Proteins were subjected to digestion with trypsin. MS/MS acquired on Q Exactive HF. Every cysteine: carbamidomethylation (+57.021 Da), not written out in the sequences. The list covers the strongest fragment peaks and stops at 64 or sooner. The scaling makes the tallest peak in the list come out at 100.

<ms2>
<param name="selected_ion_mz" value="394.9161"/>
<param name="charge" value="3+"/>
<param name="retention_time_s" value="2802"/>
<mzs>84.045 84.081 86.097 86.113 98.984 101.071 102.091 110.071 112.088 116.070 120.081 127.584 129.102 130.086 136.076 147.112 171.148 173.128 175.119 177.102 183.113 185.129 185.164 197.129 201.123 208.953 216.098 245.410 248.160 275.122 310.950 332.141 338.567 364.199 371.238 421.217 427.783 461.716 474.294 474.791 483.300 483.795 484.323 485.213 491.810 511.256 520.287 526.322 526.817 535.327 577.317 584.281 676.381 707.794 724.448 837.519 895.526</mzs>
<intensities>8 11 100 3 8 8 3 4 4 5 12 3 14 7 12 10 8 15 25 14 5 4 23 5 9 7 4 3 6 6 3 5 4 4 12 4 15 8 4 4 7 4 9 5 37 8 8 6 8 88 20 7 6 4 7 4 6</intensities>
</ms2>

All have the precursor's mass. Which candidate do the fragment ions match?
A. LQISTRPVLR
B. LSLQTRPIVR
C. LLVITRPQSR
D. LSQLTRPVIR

LSQLTRPVIR, choice D. Matched ions (b and y): 5 for A, 6 for B, 2 for C and 8 for D.

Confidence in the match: very strong, 99%
Interpreted peaks:
mz,ion
84.045,imm. Q-NH3
86.097,imm. L/I
101.071,imm. Q
112.088,imm. R-NH3
173.128,a2
175.119,y1
183.113,b2-H2O
197.129,int(PV)
201.123,b2
216.098,int(SQ)
371.238,y6^2+
427.783,y7^2+
483.300,y8-NH3^2+
484.323,y4
491.810,y8^2+
526.322,y9-H2O^2+
526.817,y9-NH3^2+
535.327,y9^2+
724.448,y6-NH3
895.526,b8